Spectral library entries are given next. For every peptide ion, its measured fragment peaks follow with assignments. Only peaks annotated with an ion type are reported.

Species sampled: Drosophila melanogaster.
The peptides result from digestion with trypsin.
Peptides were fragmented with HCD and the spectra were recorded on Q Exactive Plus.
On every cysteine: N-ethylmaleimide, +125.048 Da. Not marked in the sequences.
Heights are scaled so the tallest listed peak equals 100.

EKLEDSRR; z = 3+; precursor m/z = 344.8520
* mz:84.045, rel_int:5, annotation:imm(E-H2O)
* mz:84.081, rel_int:10, annotation:imm(K-NH3)
* mz:86.097, rel_int:8, annotation:imm(L/I)
* mz:102.055, rel_int:6, annotation:a(1)
* mz:112.087, rel_int:2, annotation:imm(R-NH3)
* mz:175.119, rel_int:9, annotation:y(1)
* mz:201.116, rel_int:2, annotation:y(3)-NH3++
* mz:209.630, rel_int:100, annotation:y(3)++
* mz:215.139, rel_int:2, annotation:int(LE-CO)
* mz:240.134, rel_int:10, annotation:b(2)-H2O
* mz:243.134, rel_int:1, annotation:int(LE)
* mz:267.143, rel_int:8, annotation:y(4)++
* mz:301.838, rel_int:2, annotation:y(7)+++
* mz:322.660, rel_int:2, annotation:y(5)-H2O++
* mz:331.665, rel_int:13, annotation:y(5)++
* mz:338.849, rel_int:38, annotation:parent-H2O+++
* mz:353.218, rel_int:3, annotation:b(3)-H2O
* mz:379.201, rel_int:1, annotation:y(6)-H2O++
* mz:388.207, rel_int:49, annotation:y(6)++
* mz:452.254, rel_int:4, annotation:y(7)++
* mz:516.252, rel_int:1, annotation:y(4)-NH3
* mz:597.288, rel_int:5, annotation:b(5)-H2O
* mz:615.296, rel_int:1, annotation:b(5)
How sure: almost certain, 99%

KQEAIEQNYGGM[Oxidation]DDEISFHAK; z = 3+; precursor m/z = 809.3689
* mz:209.103, rel_int:19, annotation:int(HA)
* mz:218.150, rel_int:35, annotation:y(2)
* mz:240.135, rel_int:13, annotation:b(2)-NH3
* mz:257.161, rel_int:14, annotation:b(2)
* mz:258.109, rel_int:23, annotation:int(QE)
* mz:354.140, rel_int:18, annotation:int(EQN-H2O)
* mz:355.209, rel_int:36, annotation:y(3)
* mz:372.150, rel_int:18, annotation:int(EQN)
* mz:386.204, rel_int:15, annotation:b(3)
* mz:457.241, rel_int:22, annotation:b(4)
* mz:502.278, rel_int:25, annotation:y(4)
* mz:570.325, rel_int:79, annotation:b(5)
* mz:589.310, rel_int:100, annotation:y(5)
* mz:629.790, rel_int:14, annotation:y(12)-CH4SO++
* mz:633.279, rel_int:18, annotation:y(11)++
* mz:661.790, rel_int:26, annotation:y(12)++
* mz:699.367, rel_int:36, annotation:b(6)
* mz:702.393, rel_int:40, annotation:y(6)
* mz:743.318, rel_int:18, annotation:y(13)++
* mz:788.036, rel_int:24, annotation:parent-CH4SO+++
* mz:803.695, rel_int:24, annotation:parent-NH3+++
* mz:827.430, rel_int:29, annotation:b(7)
* mz:831.435, rel_int:36, annotation:y(7)
* mz:855.862, rel_int:15, annotation:y(15)-NH3++
* mz:924.442, rel_int:21, annotation:b(8)-NH3
* mz:928.892, rel_int:15, annotation:y(16)++
* mz:941.470, rel_int:75, annotation:b(8)
* mz:946.464, rel_int:31, annotation:y(8)
* mz:1061.490, rel_int:62, annotation:y(9)
* mz:1104.531, rel_int:28, annotation:b(9)
* mz:1161.554, rel_int:19, annotation:b(10)
* mz:1201.551, rel_int:19, annotation:b(11)-NH3
* mz:1208.527, rel_int:17, annotation:y(10)
* mz:1258.572, rel_int:41, annotation:y(12)-CH4SO
* mz:1265.543, rel_int:33, annotation:y(11)
* mz:1322.568, rel_int:86, annotation:y(12)
* mz:1485.630, rel_int:18, annotation:y(13)
How sure: almost certain, 99%

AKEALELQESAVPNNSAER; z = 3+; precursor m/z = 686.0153
* mz:175.119, rel_int:5, annotation:y(1)
* mz:200.140, rel_int:2, annotation:b(2)
* mz:212.103, rel_int:3, annotation:int(PN)
* mz:215.139, rel_int:1, annotation:int(LE-CO)
* mz:242.150, rel_int:4, annotation:int(LQ)
* mz:243.134, rel_int:2, annotation:int(LE)
* mz:258.108, rel_int:2, annotation:int(QE)
* mz:371.193, rel_int:3, annotation:int(ELQ)
* mz:385.675, rel_int:3, annotation:y(7)-NH3++
* mz:394.188, rel_int:35, annotation:y(7)++
* mz:400.219, rel_int:2, annotation:b(4)
* mz:443.724, rel_int:4, annotation:y(8)++
* mz:462.231, rel_int:2, annotation:y(4)
* mz:513.303, rel_int:3, annotation:b(5)
* mz:541.281, rel_int:3, annotation:b(10)-H2O++
* mz:550.285, rel_int:1, annotation:b(10)++
* mz:576.274, rel_int:4, annotation:y(5)
* mz:576.800, rel_int:3, annotation:b(11)-H2O++
* mz:585.803, rel_int:1, annotation:b(11)++
* mz:642.346, rel_int:4, annotation:b(6)
* mz:690.316, rel_int:7, annotation:y(6)
* mz:755.430, rel_int:4, annotation:b(7)
* mz:770.343, rel_int:5, annotation:y(7)-NH3
* mz:787.369, rel_int:100, annotation:y(7)
* mz:883.492, rel_int:4, annotation:b(8)
* mz:886.439, rel_int:7, annotation:y(8)
* mz:957.475, rel_int:4, annotation:y(9)
* mz:1012.531, rel_int:2, annotation:b(9)
* mz:1044.511, rel_int:3, annotation:y(10)
* mz:1081.549, rel_int:2, annotation:b(10)-H2O
* mz:1099.564, rel_int:2, annotation:b(10)
* mz:1152.589, rel_int:3, annotation:b(11)-H2O
* mz:1170.601, rel_int:12, annotation:b(11)
* mz:1173.550, rel_int:2, annotation:y(11)
* mz:1269.665, rel_int:6, annotation:b(12)
How sure: almost certain, 99%